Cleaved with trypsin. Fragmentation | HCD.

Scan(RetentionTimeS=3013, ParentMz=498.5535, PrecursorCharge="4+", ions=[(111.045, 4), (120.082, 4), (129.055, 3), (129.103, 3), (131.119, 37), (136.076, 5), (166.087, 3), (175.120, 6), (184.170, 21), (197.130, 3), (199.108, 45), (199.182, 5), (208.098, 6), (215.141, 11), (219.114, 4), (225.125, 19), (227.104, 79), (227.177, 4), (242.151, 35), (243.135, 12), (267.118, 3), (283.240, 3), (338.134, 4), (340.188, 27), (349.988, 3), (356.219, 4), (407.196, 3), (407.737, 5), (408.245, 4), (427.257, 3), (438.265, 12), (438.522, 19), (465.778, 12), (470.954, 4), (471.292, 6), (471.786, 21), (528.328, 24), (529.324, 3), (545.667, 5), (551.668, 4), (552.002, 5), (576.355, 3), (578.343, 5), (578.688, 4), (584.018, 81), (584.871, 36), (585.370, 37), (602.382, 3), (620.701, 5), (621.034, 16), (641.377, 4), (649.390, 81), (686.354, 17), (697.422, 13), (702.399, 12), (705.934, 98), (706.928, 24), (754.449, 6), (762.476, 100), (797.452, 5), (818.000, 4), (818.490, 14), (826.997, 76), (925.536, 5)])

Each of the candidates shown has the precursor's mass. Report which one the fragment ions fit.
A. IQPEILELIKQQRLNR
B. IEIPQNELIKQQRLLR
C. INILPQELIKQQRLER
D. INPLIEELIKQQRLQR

Answer: A

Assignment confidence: 0.99
Fragment assignments: 175.120 [y(1)] | 199.108 [internal-PE-CO] | 199.182 [internal-IL-CO] | 215.141 [internal-EI-CO] | 225.125 [b(2)-NH3] | 227.104 [internal-PE] | 227.177 [internal-IL] | 242.151 [b(2)] | 243.135 [internal-EI] | 340.188 [internal-PEI] | 356.219 [internal-EIL] | 407.737 [y(6) 2+] | 438.265 [y(14) 4+] | 470.954 [y(11) 3+] | 471.786 [y(7) 2+] | 528.328 [y(8) 2+] | 551.668 [y(13) 3+] | 552.002 [y(13) 3+ iso1] | 576.355 [y(9)-NH3 2+] | 584.018 [y(14) 3+] | 584.871 [y(9) 2+] | 585.370 [y(9) 2+ iso1] | 649.390 [y(10) 2+] | 697.422 [y(11)-NH3 2+] | 705.934 [y(11) 2+] | 762.476 [y(12) 2+] | 818.000 [y(13)-H2O 2+] | 818.490 [y(13)-NH3 2+] | 826.997 [y(13) 2+] | 925.536 [y(7)-NH3]